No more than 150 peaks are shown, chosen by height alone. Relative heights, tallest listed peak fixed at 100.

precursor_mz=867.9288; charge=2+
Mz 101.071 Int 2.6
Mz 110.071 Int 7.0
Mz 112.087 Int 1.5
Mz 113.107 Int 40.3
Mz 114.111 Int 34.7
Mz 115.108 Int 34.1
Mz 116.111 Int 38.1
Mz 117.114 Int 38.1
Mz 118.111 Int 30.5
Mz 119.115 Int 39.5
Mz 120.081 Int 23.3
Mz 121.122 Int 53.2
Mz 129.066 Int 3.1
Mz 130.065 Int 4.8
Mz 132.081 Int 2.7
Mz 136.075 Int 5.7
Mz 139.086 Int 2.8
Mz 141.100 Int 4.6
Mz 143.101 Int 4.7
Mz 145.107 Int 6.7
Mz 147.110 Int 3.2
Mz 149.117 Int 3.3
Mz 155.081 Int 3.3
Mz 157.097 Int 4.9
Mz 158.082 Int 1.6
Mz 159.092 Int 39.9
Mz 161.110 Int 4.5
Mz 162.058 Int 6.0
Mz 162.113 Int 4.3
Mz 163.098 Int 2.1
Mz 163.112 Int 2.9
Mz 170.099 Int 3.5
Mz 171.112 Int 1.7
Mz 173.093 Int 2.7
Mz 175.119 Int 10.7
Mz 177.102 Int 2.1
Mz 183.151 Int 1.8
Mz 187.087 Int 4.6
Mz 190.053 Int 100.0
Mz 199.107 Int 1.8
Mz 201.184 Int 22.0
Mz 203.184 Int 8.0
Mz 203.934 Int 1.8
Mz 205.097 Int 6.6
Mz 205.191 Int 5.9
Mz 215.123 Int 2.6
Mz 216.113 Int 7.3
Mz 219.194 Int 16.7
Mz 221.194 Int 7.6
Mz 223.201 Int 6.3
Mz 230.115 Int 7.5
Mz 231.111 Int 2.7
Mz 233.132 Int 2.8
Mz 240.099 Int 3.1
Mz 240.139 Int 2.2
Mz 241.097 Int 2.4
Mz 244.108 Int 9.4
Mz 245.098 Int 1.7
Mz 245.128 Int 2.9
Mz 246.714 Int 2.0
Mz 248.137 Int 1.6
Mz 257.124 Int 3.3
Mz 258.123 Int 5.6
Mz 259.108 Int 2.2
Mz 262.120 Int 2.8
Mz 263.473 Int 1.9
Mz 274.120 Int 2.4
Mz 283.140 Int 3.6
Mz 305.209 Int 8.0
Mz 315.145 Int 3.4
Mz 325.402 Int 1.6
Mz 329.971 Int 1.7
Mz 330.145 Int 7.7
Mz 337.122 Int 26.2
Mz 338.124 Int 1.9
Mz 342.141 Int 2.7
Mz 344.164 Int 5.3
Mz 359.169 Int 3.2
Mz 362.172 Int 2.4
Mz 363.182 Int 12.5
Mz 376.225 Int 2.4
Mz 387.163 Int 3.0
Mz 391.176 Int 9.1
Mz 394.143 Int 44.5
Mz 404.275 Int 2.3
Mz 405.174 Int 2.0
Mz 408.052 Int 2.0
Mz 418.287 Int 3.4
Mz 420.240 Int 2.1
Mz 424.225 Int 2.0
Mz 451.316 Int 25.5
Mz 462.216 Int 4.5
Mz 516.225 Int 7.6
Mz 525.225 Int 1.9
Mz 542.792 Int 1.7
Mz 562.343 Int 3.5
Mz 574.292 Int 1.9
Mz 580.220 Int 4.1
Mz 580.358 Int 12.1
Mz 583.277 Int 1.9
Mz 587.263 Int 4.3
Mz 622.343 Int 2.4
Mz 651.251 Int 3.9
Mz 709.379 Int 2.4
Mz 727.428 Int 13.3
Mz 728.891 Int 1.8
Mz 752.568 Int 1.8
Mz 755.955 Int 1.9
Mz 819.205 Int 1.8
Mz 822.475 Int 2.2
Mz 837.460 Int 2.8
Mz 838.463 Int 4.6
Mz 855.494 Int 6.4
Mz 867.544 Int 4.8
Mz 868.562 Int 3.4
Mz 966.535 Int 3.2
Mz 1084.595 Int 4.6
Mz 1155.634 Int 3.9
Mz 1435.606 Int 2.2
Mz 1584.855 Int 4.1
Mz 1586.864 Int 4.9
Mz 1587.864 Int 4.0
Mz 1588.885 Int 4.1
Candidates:
1. [Acetyl]-M[Oxidation]FGWATQQFEK[iTRAQ8plex], firm, 99%
Modifications: acetylation on the N-terminus, oxidation on M1 and an iTRAQ 8-plex tag on K11; Molecular formula: C73[13C]7H115N18[15N]O22S; Precursor error: +2.3 ppm; Explained intensity: 69%; Cleavages seen: 9 of 10; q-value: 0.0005; Protein: Ankyrin repeat protein (PTTT1_LOCUS2001, A0A8J9RZ55); Protein's organism: Phaeodactylum tricornutum; Measured neutral mass: 1733.843 Da
Peak labels: immonium Q = 101.071, reporter ion = 113.107, reporter ion = 114.111, reporter ion = 115.108, reporter ion = 116.111, reporter ion = 117.114, reporter ion = 118.111, reporter ion = 119.115, reporter ion = 121.122, int AT-H2O = 155.081, immonium W = 159.092, a1 = 162.058, int AT = 173.093, int FG-CO = 177.102, b1 = 190.053, int FG = 205.097, int GW-CO = 216.113, int TQ = 230.115, int GW = 244.108, int QQ = 257.124, int WA = 258.123, int GWA = 315.145, b3-CH4SO = 330.145, b2 = 337.122, b2 13C = 338.124, int WAT = 359.169, int QFE-H2O = 387.163, int FGW = 391.176, b3 = 394.143, int QFE = 405.174, y1 = 451.316, int FGWA = 462.216, b4-CH4SO = 516.225, y6++ = 542.792, y2-H2O = 562.343, b4 = 580.220, y2 = 580.358, b5-CH4SO = 587.263, b5 = 651.251, y3 = 727.428, y4-H2O = 837.460, y4-NH3 = 838.463, y4 = 855.494, y5-NH3 = 966.535, y6 = 1084.595, y7 = 1155.634

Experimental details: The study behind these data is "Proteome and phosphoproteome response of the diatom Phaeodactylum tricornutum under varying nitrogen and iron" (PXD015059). The sample comes from Phaeodactylum tricornutum. Protease used: trypsin. The mass spectrometer used for acquisition was LTQ Orbitrap Velos.